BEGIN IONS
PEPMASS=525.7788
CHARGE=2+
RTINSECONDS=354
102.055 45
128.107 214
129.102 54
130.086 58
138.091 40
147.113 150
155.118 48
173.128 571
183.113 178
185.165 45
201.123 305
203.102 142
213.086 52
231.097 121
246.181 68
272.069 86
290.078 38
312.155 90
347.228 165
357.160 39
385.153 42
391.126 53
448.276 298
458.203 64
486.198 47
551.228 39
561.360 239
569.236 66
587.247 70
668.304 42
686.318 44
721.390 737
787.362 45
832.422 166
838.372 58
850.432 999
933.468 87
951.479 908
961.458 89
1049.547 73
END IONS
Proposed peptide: VTEC[+57.0215]LTTVK
Chance of being right: 99%
Could also be: nothing close
PTMs: carbamidomethylation on C4 | Chemical formula: C44H79N11O16S | Error: +0.3 ppm | Bonds covered: 8 of 8 | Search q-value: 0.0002 | Precursor neutral mass: 1049.543 Da
Interpreted peaks:
  147.113 y1+ +K
  246.181 y2+ +V
  347.228 y3+ +T
  448.276 y4+ +T
  561.360 y5+ +L
  721.390 y6+ +C[+57.0215]
  850.432 y7+ +E
  951.479 y8+ +T
  201.123 b2+ +VT
  129.102 y1-H2O+
  130.086 y1-NH3+
  832.422 y7-H2O+
  933.468 y8-H2O+
  183.113 b2-H2O+
  312.155 b3-H2O+
  686.318 b6-H2O+
  787.362 b7-H2O+
  173.128 a2+
  203.102 internal TT
  213.086 internal TE-H2O
  231.097 internal TE
  272.069 internal EC[+57.0215]-H2O
  290.078 internal EC[+57.0215]
  391.126 internal TEC[+57.0215]
  102.055 E immonium

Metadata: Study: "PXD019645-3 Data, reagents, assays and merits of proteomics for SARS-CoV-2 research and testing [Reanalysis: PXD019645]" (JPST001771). Sample details: material: cells. Digestion enzyme: trypsin. Instrument: Orbitrap Fusion Lumos.